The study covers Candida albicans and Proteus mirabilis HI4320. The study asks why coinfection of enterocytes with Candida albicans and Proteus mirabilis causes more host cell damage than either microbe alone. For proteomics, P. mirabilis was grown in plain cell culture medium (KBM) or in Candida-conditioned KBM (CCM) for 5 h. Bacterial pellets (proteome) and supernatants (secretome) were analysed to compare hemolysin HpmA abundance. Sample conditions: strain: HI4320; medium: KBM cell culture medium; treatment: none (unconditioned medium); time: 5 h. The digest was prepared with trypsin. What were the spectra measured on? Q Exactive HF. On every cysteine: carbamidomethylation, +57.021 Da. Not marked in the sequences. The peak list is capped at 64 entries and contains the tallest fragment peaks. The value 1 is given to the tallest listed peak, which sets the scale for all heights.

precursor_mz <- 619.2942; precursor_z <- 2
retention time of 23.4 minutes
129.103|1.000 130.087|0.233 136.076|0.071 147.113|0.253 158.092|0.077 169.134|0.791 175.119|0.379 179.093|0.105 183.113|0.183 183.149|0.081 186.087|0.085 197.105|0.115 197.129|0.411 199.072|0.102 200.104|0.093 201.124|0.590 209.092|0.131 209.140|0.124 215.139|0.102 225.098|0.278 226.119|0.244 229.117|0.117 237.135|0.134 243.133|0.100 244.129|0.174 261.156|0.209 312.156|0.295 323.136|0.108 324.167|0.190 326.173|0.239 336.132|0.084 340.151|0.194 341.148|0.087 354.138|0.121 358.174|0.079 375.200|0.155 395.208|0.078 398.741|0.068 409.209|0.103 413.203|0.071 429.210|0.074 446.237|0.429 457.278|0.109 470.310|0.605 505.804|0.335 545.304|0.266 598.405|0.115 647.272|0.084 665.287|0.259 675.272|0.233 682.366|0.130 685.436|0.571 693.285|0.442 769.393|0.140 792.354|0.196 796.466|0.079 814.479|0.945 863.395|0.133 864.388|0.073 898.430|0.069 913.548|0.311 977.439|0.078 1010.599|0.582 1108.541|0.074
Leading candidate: (pyro)-QDIESHVANNK
ID confidence: secure, 99%
Matched intensity: 37%; Bond coverage: 8 of 10; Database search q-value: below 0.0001; Source protein: Dihydrolipoyllysine-residue succinyltransferase component of 2-oxoglutarate dehydrogenase complex (sucB, B4ESR0); Species: Proteus mirabilis; Precursor neutral mass: 1236.574 Da
Peak annotations: 129.103 (y1-18), 130.087 (y1-17), 147.113 (y1), 199.072 (a2), 244.129 (y2-17), 261.156 (y2), 312.156 (a3), 324.167 (SHV internal), 340.151 (b3), 358.174 (y3-17), 375.200 (y3), 429.210 (y4-17), 446.237 (y4), 545.304 (y5), 665.287 (a6), 675.272 (b6-18), 682.366 (y6), 693.285 (b6), 769.393 (y7), 792.354 (b7), 863.395 (b8), 977.439 (b9), 1108.541 (y10-18)
Further peaks fit a co-eluting peptide: EVPVESKPVVR, charge 2, m/z 619.86; its peaks: 175.119 (y1), 229.117 (b2), 326.173 (b3), 470.310 (y4), 598.405 (y5), 685.436 (y6), 814.479 (y7), 913.548 (y8), 1010.599 (y9)